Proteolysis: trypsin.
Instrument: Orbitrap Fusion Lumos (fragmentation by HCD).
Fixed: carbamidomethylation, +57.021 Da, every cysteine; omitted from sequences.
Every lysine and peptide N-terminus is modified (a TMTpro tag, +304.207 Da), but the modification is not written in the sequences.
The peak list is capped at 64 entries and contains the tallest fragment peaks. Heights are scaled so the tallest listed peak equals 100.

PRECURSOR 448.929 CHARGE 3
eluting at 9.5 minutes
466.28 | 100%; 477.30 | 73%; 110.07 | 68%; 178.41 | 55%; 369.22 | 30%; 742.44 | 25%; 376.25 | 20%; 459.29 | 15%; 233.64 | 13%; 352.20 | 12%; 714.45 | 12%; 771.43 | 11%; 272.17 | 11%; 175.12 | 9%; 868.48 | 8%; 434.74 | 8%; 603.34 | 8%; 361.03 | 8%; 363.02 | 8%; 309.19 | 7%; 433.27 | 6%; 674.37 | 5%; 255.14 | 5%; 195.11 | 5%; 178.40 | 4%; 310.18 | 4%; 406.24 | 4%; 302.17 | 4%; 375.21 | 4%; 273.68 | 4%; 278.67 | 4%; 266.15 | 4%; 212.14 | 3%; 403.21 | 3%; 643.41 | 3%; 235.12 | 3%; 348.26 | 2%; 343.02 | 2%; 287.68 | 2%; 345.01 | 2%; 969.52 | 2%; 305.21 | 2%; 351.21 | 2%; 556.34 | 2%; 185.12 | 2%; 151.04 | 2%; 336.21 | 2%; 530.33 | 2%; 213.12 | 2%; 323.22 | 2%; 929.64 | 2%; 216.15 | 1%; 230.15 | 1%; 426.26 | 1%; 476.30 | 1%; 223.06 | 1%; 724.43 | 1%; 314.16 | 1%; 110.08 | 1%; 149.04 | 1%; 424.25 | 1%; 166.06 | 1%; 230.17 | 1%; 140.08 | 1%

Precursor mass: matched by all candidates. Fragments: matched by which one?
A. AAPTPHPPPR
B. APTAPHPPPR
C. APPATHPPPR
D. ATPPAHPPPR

D fits best.

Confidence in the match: 99%
Explained peaks:
y1 175.12
y2 272.17
y3 369.22
y3^2+ 185.12
y4 466.28
y4^2+ 233.64
y5 603.34
y5^2+ 302.17
y6 674.37
y7 771.43
y8 868.48
y8^2+ 434.74
y9 969.52
b1 376.25
b2 477.30
b5 742.44
y2-17 255.14
y3-18 351.21
y3-17 352.20
b2-18 459.29
b3-18 556.34
b5-18 724.43
a1 348.26
a5 714.45
internal PP 195.11
internal HP 235.12
internal PPA 266.15
internal PPAH 403.21
Imm-H 110.07
intact tag 305.21